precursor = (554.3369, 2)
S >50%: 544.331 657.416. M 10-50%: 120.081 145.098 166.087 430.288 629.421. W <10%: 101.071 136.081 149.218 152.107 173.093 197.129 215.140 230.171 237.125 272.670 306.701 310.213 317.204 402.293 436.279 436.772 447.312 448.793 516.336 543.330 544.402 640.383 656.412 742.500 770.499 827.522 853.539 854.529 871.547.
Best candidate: [TMT6plex]-SLNILTAF 99%
PTMs: a TMT 6/10/11-plex tag on the N-terminus; Elemental formula: C49[13C]4H87N10[15N]O14; Theoretical neutral mass: 1106.6539 Da; Mass error: +4.9 ppm; Matched intensity: 92%; Backbone bonds with an ion: 7 of 7; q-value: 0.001; Protein: Endoplasmic reticulum resident protein 29 (ERP29, P30040); Precursor neutral mass: 1106.659 Da
Assignments: Imm-F = 120.081, TA-28 internal = 145.098, y1 = 166.087, TA internal = 173.093, LT-18 internal = 197.129, LT internal = 215.140, whole tag = 230.171, y2 = 237.125, b1 = 317.204, a2 = 402.293, b2 = 430.288, a3 = 516.336, b3 = 544.331, a4 = 629.421, b4-17 = 640.383, b4 = 657.416, a5 = 742.500, b5 = 770.499, b6-18 = 853.539, b6-17 = 854.529, b6 = 871.547

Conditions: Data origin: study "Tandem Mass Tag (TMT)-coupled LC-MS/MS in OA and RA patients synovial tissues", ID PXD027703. Organism(s): Homo sapiens. Quantitative proteomics comparing synovial tissue from rheumatoid arthritis and osteoarthritis patients undergoing joint replacement. Patient samples were pooled into three groups per disease, TMT-labelled, combined into one multiplex and fractionated by high pH reversed phase; each run is one fraction of the mixed sample. The sample: run type: fraction series; material: synovial tissue; mixed groups: rheumatoid arthritis pools and osteoarthritis pools; extract: high pH reversed-phase peptide fraction. Proteins were digested with trypsin. Data were collected with HCD fragmentation on Q Exactive.